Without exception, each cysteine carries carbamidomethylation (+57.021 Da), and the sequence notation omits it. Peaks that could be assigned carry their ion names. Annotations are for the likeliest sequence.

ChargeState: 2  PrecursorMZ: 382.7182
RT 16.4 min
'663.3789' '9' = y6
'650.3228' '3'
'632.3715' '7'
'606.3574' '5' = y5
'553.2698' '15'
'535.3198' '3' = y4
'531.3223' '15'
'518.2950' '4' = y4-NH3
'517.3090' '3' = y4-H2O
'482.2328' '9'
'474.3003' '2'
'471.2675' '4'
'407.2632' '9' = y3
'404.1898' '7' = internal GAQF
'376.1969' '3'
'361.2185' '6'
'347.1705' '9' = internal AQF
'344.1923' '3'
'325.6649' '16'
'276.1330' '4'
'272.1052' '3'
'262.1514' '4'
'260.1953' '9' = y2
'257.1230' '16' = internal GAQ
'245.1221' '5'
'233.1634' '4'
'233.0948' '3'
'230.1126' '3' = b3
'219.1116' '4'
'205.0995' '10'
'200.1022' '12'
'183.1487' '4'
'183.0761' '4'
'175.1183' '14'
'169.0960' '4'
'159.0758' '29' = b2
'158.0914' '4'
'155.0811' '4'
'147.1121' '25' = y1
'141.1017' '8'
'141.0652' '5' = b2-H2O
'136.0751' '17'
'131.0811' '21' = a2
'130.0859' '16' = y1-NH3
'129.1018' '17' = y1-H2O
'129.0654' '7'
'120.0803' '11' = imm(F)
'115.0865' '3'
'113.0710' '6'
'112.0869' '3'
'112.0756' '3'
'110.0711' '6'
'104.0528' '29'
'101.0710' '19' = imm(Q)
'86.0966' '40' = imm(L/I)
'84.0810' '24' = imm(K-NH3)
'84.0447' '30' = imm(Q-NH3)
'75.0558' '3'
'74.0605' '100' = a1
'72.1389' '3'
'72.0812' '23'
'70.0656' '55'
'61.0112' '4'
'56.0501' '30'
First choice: TGAQFIK
Conf.: 0.99
Modified residues: none
Mass error: -1.3 ppm
Explained intensity: 53%
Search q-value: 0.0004
Residues whose order the peaks leave open: none
Further peaks fit a co-eluting peptide: MTGIVSR, charge 2, m/z 382.21; its peaks: y1 175.1183, b2 233.0948, y2 262.1514, y3 361.2185, y4 474.3003, y5 531.3223, y6 632.3715

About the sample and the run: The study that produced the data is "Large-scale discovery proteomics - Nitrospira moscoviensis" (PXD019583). The biological source of the sample is Nitrospira moscoviensis. Sample details: run type: fraction series; strain: M-1; genome: NZ_CP011801.1; material: cells; medium: NOB mineral salts medium with nitrite; setting: membrane bioreactor, steady state; extract: soluble protein fraction, high pH reversed-phase fractionated; fraction: high pH fraction 3. Proteins were subjected to digestion with trypsin. The data come from Q Exactive.